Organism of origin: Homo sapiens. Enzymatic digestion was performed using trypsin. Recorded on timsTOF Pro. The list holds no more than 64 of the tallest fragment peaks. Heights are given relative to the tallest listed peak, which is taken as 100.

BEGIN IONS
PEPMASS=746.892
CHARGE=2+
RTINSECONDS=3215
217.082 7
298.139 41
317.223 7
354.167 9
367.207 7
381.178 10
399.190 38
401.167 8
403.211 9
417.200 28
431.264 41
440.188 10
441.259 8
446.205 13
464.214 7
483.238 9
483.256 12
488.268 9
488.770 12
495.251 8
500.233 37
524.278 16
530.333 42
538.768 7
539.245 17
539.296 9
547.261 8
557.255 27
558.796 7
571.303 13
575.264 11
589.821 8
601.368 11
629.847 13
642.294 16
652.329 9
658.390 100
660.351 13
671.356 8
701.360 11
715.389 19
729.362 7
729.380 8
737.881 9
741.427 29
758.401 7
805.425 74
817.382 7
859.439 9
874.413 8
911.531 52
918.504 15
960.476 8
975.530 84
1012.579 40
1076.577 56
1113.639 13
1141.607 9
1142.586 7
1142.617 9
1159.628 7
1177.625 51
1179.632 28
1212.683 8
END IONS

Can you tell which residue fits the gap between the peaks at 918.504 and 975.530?
The match is glycine (G): gap 57.026, residue mass 57.021.

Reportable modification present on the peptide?
Yes. Present: oxidation on M8.

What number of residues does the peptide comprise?
15 residues.

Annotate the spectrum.
317.223 y3 +VAK, 431.264 y4 +N, 530.333 y5 +V, 601.368 y6 +A, 658.390 y7 +G, 805.425 y8 +M(+15.99), 403.211 y8²⁺, 918.504 y9 +L, 975.530 y10 +G, 488.268 y10²⁺, 1076.577 y11 +T, 1177.625 y12 +T, 217.082 b2 +DT, 417.200 b4 +VT, 575.264 b6 +TG, 741.427 y8-CH4SO, 911.531 y10-CH4SO, 1012.579 y11-CH4SO, 1159.628 y12-H2O, 629.847 y13-H2O²⁺, 298.139 b3-H2O, 399.190 b4-H2O, 500.233 b5-H2O, 557.255 b6-H2O, 817.382 b8-H2O, 874.413 b9-H2O, 737.881 parent-H2O²⁺

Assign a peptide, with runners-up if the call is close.
DTVTTGLM(+15.99)GAVNVAK, very strong

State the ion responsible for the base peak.
Ion: y7. m/z: 658.390. Corresponds to the last 7 residues (GAVNVAK), charge 1+.

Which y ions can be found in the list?
y3, y4, y5, y6, y7, y8, y9, y10, y11 and y12.

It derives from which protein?
Perilipin-4 (PLIN4, Q96Q06), residues 698 to 712.